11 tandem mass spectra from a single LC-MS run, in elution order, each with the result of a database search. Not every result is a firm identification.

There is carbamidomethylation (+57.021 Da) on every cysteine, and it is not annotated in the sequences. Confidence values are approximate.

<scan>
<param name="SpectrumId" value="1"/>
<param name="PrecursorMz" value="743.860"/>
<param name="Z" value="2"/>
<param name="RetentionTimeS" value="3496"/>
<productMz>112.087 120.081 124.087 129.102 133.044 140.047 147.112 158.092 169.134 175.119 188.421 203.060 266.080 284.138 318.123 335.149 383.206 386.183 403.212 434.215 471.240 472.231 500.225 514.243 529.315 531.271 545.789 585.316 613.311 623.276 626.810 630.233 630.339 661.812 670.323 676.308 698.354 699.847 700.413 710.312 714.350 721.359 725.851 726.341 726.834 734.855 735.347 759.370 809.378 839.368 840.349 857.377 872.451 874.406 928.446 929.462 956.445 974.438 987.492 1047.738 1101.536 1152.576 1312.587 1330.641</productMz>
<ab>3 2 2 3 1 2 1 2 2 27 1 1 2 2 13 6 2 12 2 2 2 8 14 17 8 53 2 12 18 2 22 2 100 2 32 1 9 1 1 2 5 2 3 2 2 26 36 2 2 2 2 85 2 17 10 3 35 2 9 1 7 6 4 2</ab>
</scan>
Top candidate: unknown

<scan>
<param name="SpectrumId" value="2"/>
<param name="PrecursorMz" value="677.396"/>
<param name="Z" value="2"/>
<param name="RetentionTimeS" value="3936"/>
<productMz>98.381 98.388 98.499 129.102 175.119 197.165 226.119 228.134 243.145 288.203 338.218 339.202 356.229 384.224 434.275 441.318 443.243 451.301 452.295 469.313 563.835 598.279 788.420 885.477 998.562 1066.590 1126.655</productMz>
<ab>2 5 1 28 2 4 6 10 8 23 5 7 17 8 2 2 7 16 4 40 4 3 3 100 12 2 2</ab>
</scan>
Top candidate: INKLPGSLQDIR
P(correct): 75%
Alternative assignments: something unlisted [25%]
Fragment ions:
| m/z | ion |
|---|---|
| 885.48 | y(8) |
| 469.31 | b(4) |
| 288.20 | y(2) |
| 356.23 | b(3) |
| 451.30 | b(4)-H2O |
| 998.56 | y(9) |
| 228.13 | b(2) |
| 243.15 | int. NK |
| 339.20 | b(3)-NH3 |
| 443.24 | y(8) 2+ |
| 338.22 | b(3)-H2O |
| 563.84 | y(10) 2+ |
| 788.42 | y(7) |
| 598.28 | int. PGSLQD |
| 175.12 | y(1) |
| 1126.66 | y(10) |
| 1066.59 | b(10) |
| 441.32 | a(4) |

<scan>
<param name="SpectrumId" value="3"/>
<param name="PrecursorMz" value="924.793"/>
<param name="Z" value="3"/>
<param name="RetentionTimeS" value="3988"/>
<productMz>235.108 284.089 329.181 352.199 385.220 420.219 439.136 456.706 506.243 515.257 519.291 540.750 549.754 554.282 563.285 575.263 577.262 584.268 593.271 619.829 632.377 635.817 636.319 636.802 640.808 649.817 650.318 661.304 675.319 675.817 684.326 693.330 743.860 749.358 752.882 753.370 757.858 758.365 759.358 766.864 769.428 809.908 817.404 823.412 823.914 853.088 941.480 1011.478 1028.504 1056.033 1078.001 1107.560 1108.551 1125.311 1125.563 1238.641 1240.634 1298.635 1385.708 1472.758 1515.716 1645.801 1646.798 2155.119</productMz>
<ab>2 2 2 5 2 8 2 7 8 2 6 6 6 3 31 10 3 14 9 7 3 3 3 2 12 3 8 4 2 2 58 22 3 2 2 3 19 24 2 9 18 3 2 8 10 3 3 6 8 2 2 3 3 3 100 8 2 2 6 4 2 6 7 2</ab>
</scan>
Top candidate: TLHGHDHNVSSISFLPSGDHLVSASR as its M+2 isotope
P(correct): 99%
Elemental formula: C119H184N38O39; Theoretical neutral mass: 2769.3583 Da; Protein: Lissencephaly-1 homolog (v1g242515, A7S338)
Fragment ions:
| m/z | ion |
|---|---|
| 1125.56 | y(11) |
| 684.33 | b(13)-H2O 2+ |
| 563.29 | y(11) 2+ |
| 758.37 | b(14)-NH3 2+ |
| 693.33 | b(13) 2+ |
| 757.86 | b(14)-H2O 2+ |
| 769.43 | y(7) |
| 584.27 | b(11)-H2O 2+ |
| 640.81 | b(12)-H2O 2+ |
| 823.91 | b(15) 2+ iso1 |
| 766.86 | b(14) 2+ |
| 593.27 | b(11) 2+ |
| 823.41 | b(15) 2+ |
| 1028.50 | y(10) |
| 1238.64 | y(12) |
| 420.22 | y(4) |
| 650.32 | b(12) 2+ iso1 |
| 506.24 | b(9) 2+ |
| 619.83 | y(12) 2+ |
| 456.71 | b(8) 2+ |
| 1646.80 | b(15) iso1 |
| 1645.80 | b(15) |
| 1011.48 | b(9) |
| 1385.71 | y(13) |
| 540.75 | b(10)-H2O 2+ |
| 519.29 | y(5) |
| 549.75 | b(10) 2+ |
| 352.20 | b(3) |
| 1472.76 | y(14) |
| 661.30 | b(6) |
| 632.38 | y(6) |
| 1108.55 | y(11)-NH3 |
| 649.82 | b(12) 2+ |
| 941.48 | y(9) |
| 554.28 | y(11)-H2O 2+ |
| 1107.56 | y(11)-H2O |
| 385.22 | y(7) 2+ |
| 1515.72 | b(14)-NH3 |
| 1298.64 | b(12) |
| 235.11 | int. SF |

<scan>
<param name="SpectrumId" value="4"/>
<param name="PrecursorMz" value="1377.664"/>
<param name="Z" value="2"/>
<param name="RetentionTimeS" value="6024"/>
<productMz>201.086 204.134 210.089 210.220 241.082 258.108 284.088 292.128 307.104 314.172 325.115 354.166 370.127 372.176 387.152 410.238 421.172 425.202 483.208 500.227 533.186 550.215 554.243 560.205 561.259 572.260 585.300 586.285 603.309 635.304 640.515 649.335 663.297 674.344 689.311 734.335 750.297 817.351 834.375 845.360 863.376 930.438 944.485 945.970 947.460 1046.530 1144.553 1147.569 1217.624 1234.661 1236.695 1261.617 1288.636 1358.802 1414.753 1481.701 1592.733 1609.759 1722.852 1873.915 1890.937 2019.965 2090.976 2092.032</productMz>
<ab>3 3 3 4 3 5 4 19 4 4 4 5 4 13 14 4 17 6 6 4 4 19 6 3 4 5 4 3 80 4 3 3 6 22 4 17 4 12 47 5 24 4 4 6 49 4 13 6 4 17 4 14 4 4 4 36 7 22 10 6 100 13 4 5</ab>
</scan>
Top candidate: YQEELAEPAIQGYNTVICAPTNSGK as its M+1 isotope
P(correct): 99%
Elemental formula: C119H185N31O42S; Theoretical neutral mass: 2752.3014 Da; Protein: RNA helicase (NEMVEDRAFT_v1g95706, A7RWA7)
Fragment ions:
| m/z | ion |
|---|---|
| 1890.94 | y(18) |
| 603.31 | y(6) |
| 947.46 | y(9) |
| 834.38 | y(8) |
| 1481.70 | y(14) |
| 863.38 | b(7) |
| 1609.76 | y(15) |
| 674.34 | y(7) |
| 292.13 | b(2) |
| 550.22 | b(4) |
| 734.34 | b(6) |
| 421.17 | b(3) |
| 387.15 | int. QEE |
| 1261.62 | y(12) |
| 2019.97 | y(19) |
| 1144.55 | b(10) |
| 372.18 | int. EEL |
| 817.35 | y(8)-NH3 |
| 1722.85 | y(16) |
| 1592.73 | y(15)-NH3 |
| 945.97 | y(18) 2+ |
| 663.30 | b(5) |
| 1147.57 | y(11) |
| 1873.92 | y(18)-NH3 |
| 845.36 | b(7)-H2O |
| 258.11 | int. QE |
| 354.17 | int. EEL-H2O |
| 635.30 | a(5) |
| 314.17 | int. ELA |
| 1046.53 | y(10) |
| 930.44 | y(9)-NH3 |
| 533.19 | b(4)-NH3 |
| 585.30 | y(6)-H2O |
| 410.24 | int. PAIQ |
| 201.09 | int. AE |
| 204.13 | y(2) |
| 586.29 | y(6)-NH3 |

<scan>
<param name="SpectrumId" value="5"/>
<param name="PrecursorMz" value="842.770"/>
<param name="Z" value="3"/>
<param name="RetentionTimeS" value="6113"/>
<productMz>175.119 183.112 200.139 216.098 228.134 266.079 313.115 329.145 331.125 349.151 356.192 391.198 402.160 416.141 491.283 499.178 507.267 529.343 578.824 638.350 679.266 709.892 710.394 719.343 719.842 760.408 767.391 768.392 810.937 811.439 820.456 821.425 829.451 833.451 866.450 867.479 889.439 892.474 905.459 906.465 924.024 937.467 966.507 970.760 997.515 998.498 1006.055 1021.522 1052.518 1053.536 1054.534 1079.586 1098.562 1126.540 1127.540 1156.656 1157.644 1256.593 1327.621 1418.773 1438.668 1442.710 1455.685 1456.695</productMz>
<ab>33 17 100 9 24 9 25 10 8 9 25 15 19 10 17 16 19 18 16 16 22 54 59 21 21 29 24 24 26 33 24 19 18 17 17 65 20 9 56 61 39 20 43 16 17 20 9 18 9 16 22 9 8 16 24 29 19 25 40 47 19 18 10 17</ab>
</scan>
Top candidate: DSQANYIITTPELIHQVNQAAAK as its M+1 isotope
P(correct): 90%
Elemental formula: C110H177N31O37; Theoretical neutral mass: 2524.2922 Da; Protein: Luciferin 4-monooxygenase (NEMVEDRAFT_v1g180632, A7RPW4)
Fragment ions:
| m/z | ion |
|---|---|
| 200.14 | y(2)-H2O |
| 867.48 | y(16) 2+ |
| 710.39 | y(13) 2+ iso1 |
| 709.89 | y(13) 2+ |
| 1418.77 | y(13) |
| 966.51 | y(9) |
| 924.02 | y(17) 2+ |
| 811.44 | y(15) 2+ iso1 |
| 760.41 | y(14) 2+ |
| 810.94 | y(15) 2+ |
| 313.12 | b(3)-H2O |
| 679.27 | b(6) |
| 402.16 | b(4) |
| 829.45 | y(8) |
| 491.28 | int. YIIT |
| 499.18 | b(5)-NH3 |
| 391.20 | int. NYI |
| 349.15 | int. ANY |
| 1079.59 | y(10) |
| 331.13 | b(3) |

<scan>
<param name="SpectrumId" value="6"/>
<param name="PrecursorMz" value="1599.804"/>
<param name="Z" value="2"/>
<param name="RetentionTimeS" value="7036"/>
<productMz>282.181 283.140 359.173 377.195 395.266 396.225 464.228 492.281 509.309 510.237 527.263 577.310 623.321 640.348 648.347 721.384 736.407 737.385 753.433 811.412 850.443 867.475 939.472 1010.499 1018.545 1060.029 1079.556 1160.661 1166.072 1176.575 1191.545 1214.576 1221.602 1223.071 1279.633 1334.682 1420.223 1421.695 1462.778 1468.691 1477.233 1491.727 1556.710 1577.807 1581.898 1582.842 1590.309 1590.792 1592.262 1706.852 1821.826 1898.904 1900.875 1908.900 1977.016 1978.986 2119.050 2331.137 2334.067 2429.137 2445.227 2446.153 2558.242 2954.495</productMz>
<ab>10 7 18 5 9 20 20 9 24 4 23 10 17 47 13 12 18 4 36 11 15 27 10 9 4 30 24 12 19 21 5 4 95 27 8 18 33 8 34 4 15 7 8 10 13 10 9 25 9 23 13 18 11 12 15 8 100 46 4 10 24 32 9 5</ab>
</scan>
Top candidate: MINPALINPDPLSDEDKLPNAQYAISMAR as its M+1 isotope
P(correct): 99%
Elemental formula: C139H225N37O45S2; Theoretical neutral mass: 3196.5897 Da
Fragment ions:
| m/z | ion |
|---|---|
| 2119.05 | y(19) |
| 1221.60 | y(11) |
| 640.35 | b(6) |
| 2331.14 | y(21) |
| 753.43 | b(7) |
| 1462.78 | y(13) |
| 1420.22 | y(26) 2+ |
| 1060.03 | y(19) 2+ |
| 1223.07 | y(22) 2+ |
| 867.48 | b(8) |
| 1590.79 | p-NH3 2+ |
| 509.31 | int. PALIN |
| 1079.56 | b(10) |
| 527.26 | b(5) |
| 1706.85 | y(15) |
| 396.23 | int. INPA |
| 464.23 | y(4) |
| 1166.07 | y(21) 2+ |
| 1334.68 | y(12) |
| 359.17 | b(3) |
| 736.41 | b(7)-NH3 |
| 623.32 | b(6)-NH3 |
| 850.44 | b(8)-NH3 |
| 1477.23 | y(27) 2+ |
| 1977.02 | b(18) |
| 648.35 | y(6) |
| 1908.90 | y(17) |
| 811.41 | y(7) |
| 577.31 | y(5) |
| 282.18 | int. PAL |
| 939.47 | y(8) |
| 1577.81 | y(14) |
| 1590.31 | p-H2O 2+ |
| 2558.24 | y(23) |
| 395.27 | int. PALI |
| 1010.50 | y(9) |
| 1279.63 | y(23) 2+ |
| 283.14 | int. NPA |
| 1491.73 | b(14) |
| 377.20 | y(3) |
| 510.24 | b(5)-NH3 |
| 1214.58 | y(22)-NH3 2+ |

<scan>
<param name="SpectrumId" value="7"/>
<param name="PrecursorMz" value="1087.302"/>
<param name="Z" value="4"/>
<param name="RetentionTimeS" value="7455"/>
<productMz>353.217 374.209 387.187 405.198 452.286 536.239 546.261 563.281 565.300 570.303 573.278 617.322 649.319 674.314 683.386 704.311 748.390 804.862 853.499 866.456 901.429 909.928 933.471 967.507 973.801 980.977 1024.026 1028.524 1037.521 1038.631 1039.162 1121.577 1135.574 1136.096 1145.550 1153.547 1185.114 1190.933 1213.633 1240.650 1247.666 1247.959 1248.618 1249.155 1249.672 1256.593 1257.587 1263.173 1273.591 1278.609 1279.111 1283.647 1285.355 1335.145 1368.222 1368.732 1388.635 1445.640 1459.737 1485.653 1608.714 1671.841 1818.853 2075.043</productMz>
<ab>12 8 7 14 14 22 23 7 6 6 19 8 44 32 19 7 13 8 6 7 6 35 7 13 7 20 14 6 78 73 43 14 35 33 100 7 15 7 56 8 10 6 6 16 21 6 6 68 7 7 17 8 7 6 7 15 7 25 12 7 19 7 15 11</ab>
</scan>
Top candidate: VFVSHLGLNSLYESGYHGIPVVGVPIYGDQPDNAVLMEEK as its M+3 isotope
P(correct): 99%
Elemental formula: C198H300N48O60S; Theoretical neutral mass: 4342.1620 Da; Protein: Glucuronosyltransferase (NEMVEDRAFT_v1g111143, A7SAP9)
Fragment ions:
| m/z | ion |
|---|---|
| 1145.55 | y(10) |
| 1037.52 | b(19) 2+ |
| 1263.17 | b(24) 2+ |
| 1213.63 | b(23) 2+ |
| 649.32 | y(5) |
| 909.93 | y(16) 2+ |
| 1135.57 | b(21) 2+ |
| 674.31 | int. PIYGDQ |
| 1445.64 | y(13) |
| 536.24 | y(4) |
| 980.98 | b(18) 2+ |
| 1608.71 | y(14) |
| 683.39 | b(6) |
| 573.28 | y(10) 2+ |
| 1185.11 | b(22) 2+ |
| 1818.85 | y(16) |
| 1368.73 | b(26) 2+ iso1 |
| 405.20 | y(3) |
| 452.29 | int. PVVGV |
| 748.39 | y(6) |
| 1459.74 | b(13) |
| 353.22 | int. PVVG |
| 804.86 | y(14) 2+ |
| 374.21 | int. PIY |
| 1388.64 | y(12) |
| 933.47 | y(8) |
| 387.19 | y(3)-H2O |
| 1368.22 | b(26) 2+ |
| 1273.59 | y(11) |
| 1257.59 | y(11)-NH3 iso1 |
| 901.43 | y(16)-NH3 2+ |
| 1256.59 | y(11)-NH3 |
| 570.30 | b(5) |
| 853.50 | b(8) |
| 1028.52 | b(19)-H2O 2+ |

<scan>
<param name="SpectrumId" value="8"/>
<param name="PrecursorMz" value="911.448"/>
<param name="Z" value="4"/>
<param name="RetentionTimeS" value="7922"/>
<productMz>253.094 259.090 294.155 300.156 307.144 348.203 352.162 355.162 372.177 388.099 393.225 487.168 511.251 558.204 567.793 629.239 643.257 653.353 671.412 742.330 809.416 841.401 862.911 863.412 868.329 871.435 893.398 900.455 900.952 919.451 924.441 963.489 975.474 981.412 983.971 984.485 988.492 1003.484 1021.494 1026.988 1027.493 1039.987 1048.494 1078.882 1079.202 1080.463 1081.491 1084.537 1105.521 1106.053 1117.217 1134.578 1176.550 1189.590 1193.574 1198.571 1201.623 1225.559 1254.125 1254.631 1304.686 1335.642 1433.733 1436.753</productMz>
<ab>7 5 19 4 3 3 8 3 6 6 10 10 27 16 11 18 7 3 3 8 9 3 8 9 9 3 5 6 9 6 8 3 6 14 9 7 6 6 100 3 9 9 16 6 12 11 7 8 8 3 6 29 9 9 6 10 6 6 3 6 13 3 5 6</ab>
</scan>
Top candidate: HIVLDDCTVE(+43.99)KIEELEELEGILPDGENSFKK
P(correct): 10%
Alternative assignments: HIVLDDCTVEKIE(+43.99)ELEELEGILPDGENSFKK [5%]; HIVLDDCTVEKIEE(+43.99)LEELEGILPDGENSFKK [5%]; HIVLDDCTVEKIEELE(+43.99)ELEGILPDGENSFKK [5%]; something unlisted [75%]
Fragment ions, assuming the first:
| m/z | ion |
|---|---|
| 1021.49 | y(9) |
| 1134.58 | y(10) |
| 511.25 | y(9) 2+ |
| 1304.69 | y(12) |
| 567.79 | y(10) 2+ |
| 1198.57 | b(20) 2+ |
| 1039.99 | b(17)-H2O 2+ |
| 809.42 | y(7) |
| 863.41 | b(14) 2+ |
| 1105.52 | b(18) 2+ |
| 924.44 | y(8) |
| 372.18 | int. IEE |
| 1003.48 | y(9)-H2O |
| 1433.73 | y(13) |
| 259.09 | int. EE |
| 300.16 | int. LEG |

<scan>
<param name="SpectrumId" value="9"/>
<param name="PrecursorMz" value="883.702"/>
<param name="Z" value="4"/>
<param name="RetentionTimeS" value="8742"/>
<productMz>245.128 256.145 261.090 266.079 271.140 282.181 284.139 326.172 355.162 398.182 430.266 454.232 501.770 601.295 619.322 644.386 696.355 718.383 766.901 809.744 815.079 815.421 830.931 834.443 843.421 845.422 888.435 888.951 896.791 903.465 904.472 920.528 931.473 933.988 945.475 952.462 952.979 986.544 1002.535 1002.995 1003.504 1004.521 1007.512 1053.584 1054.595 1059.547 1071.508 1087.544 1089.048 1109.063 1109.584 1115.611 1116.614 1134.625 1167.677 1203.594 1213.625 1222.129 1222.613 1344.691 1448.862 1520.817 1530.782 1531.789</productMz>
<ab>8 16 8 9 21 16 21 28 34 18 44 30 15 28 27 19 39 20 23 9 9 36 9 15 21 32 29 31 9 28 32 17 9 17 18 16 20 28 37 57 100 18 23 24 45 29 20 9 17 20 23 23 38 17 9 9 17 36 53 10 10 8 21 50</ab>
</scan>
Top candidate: LEPEQVFPFPEVLTQDQEEELRAFVEPVSK as its M+2 isotope
P(correct): 90%
Elemental formula: C161H245N37O52; Theoretical neutral mass: 3528.7664 Da; Protein: Very long-chain specific acyl-CoA dehydrogenase, mitochondrial (NEMVEDRAFT_v1g226991, A7SA87)
Fragment ions:
| m/z | ion |
|---|---|
| 1003.50 | y(17) 2+ iso1 |
| 1003.00 | y(17) 2+ |
| 430.27 | y(4) |
| 696.36 | b(6) |
| 815.42 | y(21) 3+ iso1 |
| 1222.13 | y(21) 2+ |
| 355.16 | int. PEQ |
| 454.23 | int. PEQV |
| 888.44 | y(15) 2+ |
| 1059.55 | y(18) 2+ |
| 326.17 | int. PEV |
| 601.30 | int. PEQVF |
| 766.90 | y(13) 2+ |
| 843.42 | b(7) |
| 1109.06 | y(19) 2+ |
| 945.48 | y(24) 3+ |
| 1213.63 | y(21)-NH3 2+ |
| 952.46 | y(16) 2+ |
| 830.93 | y(14) 2+ |
| 815.08 | y(21) 3+ |
| 1087.54 | b(9) |

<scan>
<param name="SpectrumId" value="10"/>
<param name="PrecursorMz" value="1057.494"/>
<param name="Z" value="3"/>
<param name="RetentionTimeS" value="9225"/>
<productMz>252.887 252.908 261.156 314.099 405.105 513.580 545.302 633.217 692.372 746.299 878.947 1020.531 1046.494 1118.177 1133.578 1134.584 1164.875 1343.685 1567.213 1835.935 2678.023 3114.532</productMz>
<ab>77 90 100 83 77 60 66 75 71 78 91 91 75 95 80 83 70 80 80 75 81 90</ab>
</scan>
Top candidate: DECVEIFQDQFPDSGPGLIEQAFNAVNK as its M+3 isotope
P(correct): 85%
Alternative assignments: something unlisted [15%]
Elemental formula: C139H207N35O48S; Theoretical neutral mass: 3166.4553 Da; Protein: polyribonucleotide nucleotidyltransferase (NEMVEDRAFT_v1g30443, A7RP27)
Fragment ions:
| m/z | ion |
|---|---|
| 261.16 | y(2) |
| 878.95 | y(17) 2+ |
| 1134.58 | y(10) iso1 |
| 1133.58 | y(10) |
| 746.30 | b(6) |
| 405.11 | b(3) |
| 633.22 | b(5) |
| 692.37 | y(6) |
| 545.30 | y(5) |

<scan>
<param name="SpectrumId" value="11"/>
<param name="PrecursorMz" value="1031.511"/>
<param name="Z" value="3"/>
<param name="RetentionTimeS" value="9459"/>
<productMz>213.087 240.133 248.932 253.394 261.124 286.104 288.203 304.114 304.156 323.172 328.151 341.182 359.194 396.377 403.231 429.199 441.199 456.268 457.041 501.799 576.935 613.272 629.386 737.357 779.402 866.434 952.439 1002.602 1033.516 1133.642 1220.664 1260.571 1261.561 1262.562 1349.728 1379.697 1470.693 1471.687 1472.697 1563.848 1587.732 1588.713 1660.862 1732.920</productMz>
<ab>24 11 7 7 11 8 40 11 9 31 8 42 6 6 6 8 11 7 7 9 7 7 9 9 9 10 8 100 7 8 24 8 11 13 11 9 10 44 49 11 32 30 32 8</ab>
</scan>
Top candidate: SSEMPTETPLSTVAPDVESMPYLLLDLR as its M+1 isotope
P(correct): 90%
Elemental formula: C135H219N31O47S2; Theoretical neutral mass: 3090.5141 Da; Protein: Rhodanese domain-containing protein (NEMVEDRAFT_v1g120322, A7SJ76)
Fragment ions:
| m/z | ion |
|---|---|
| 1002.60 | y(8) |
| 288.20 | y(2) |
| 1660.86 | y(14) |
| 1220.66 | y(10) |
| 1262.56 | b(12) iso1 |
| 441.20 | int. PDVE |
| 1349.73 | y(11) |
| 304.11 | b(3) |
| 1261.56 | b(12) |
| 629.39 | y(5) |
| 501.80 | y(8) 2+ |
| 286.10 | b(3)-H2O |
| 429.20 | int. PTET |
| 328.15 | int. PTE |
| 1133.64 | y(9) |
| 359.19 | int. STVA |
| 403.23 | y(3) |

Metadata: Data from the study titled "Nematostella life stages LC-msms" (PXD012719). Sample species: Nematostella vectensis. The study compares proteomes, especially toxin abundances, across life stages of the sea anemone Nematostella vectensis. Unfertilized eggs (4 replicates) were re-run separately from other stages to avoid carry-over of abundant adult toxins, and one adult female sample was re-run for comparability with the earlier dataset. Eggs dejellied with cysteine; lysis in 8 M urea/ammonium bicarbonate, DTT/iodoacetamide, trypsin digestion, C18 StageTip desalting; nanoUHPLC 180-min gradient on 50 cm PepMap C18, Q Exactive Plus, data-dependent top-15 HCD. Digestion protease: trypsin. Fragmentation mode: HCD.